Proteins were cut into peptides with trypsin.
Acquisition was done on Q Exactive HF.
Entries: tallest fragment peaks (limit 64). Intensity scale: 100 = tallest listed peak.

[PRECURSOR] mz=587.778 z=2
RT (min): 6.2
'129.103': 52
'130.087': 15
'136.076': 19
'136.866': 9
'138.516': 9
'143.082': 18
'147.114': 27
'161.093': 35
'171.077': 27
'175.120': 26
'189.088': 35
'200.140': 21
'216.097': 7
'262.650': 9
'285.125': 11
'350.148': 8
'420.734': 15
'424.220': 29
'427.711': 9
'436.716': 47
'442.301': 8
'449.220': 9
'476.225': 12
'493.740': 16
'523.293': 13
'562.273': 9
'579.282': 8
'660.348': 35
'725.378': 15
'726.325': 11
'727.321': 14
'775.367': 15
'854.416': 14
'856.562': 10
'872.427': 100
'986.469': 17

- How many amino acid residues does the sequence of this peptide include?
  Peptide length = 11 residues.

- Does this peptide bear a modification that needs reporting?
  No modification to report.

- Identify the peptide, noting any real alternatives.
  STNPDHVGGYK, probability 0.99

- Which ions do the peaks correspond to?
  129.103: y1-H2O+
130.087: y1-NH3+
136.076: imm. Y
147.114: y1+
161.093: a2+
171.077: b2-H2O+
189.088: b2+
216.097: internal TN
350.148: internal PDH
424.220: y4+
427.711: y8-H2O++
436.716: y8++
493.740: y9++
523.293: y5+
660.348: y6+
775.367: y7+
854.416: y8-H2O+
872.427: y8+
986.469: y9+

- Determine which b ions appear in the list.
  b2.